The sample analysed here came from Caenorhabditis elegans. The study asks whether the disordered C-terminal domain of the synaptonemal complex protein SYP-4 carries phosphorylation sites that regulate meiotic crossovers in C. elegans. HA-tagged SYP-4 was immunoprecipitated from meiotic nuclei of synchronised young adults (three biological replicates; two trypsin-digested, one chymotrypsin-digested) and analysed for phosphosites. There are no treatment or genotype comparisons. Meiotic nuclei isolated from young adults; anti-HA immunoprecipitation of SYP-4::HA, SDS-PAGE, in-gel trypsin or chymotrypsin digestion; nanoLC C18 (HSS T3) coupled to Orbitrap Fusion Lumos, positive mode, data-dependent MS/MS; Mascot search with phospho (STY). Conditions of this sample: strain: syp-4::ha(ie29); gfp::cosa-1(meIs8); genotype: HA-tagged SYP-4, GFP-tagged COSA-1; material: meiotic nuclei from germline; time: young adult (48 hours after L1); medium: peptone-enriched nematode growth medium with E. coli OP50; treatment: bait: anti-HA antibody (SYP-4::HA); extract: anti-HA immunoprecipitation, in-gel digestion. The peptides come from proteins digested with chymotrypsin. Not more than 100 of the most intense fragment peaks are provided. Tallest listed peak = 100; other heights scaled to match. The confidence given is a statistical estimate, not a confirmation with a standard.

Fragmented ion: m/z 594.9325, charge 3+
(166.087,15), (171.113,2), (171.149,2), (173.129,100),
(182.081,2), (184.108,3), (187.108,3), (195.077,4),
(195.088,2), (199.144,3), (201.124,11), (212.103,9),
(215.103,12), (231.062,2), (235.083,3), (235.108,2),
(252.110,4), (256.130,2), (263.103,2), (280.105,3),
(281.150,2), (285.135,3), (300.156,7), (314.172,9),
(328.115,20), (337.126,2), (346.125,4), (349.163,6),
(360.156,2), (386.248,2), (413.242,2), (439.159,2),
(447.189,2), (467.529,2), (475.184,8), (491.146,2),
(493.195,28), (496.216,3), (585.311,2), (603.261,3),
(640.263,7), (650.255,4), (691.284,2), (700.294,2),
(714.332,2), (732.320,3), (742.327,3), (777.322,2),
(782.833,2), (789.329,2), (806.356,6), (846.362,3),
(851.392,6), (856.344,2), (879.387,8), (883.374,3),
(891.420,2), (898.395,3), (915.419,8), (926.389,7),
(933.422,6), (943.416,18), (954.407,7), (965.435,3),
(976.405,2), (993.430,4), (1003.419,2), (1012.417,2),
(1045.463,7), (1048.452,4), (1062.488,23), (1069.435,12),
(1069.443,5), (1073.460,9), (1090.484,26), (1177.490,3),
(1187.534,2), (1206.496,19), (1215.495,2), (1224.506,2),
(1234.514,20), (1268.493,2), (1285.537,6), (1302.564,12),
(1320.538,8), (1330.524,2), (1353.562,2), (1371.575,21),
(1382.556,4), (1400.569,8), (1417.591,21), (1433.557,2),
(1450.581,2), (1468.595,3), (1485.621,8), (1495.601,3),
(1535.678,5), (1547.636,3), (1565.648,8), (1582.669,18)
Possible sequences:
1. SLPNHGEDRHFPDDF (confidence 0.99)
Calculated monoisotopic mass: 1781.7758 Da
Explained intensity: 45%
Bond coverage: 11 of 14
From protein: DUF3598 domain-containing protein (C05D2.8, O45136)
Position in protein: 352-366
Organism: Caenorhabditis elegans
Observed mass: 1781.776 Da
Residues whose order the peaks leave open: S1-L2, P12-D14
Ion assignments: y1 166.087; a2 173.129; b2 201.124; y2-H2O 263.103; internal PDD 328.115; internal PNH 349.163; internal FPD 360.156; internal HGED 439.159; y4-H2O 475.184; y4 493.195; y5 640.263; internal PNHGED 650.255; y6 777.322; y13-H2O++ 782.833; y7-H2O 915.419; y7 933.422; y8 1048.452; y9 1177.490; y10 1234.514; y11-H2O 1353.562; y11 1371.575; y12-NH3 1468.595; y12 1485.621; y13-NH3 1565.648; y13 1582.669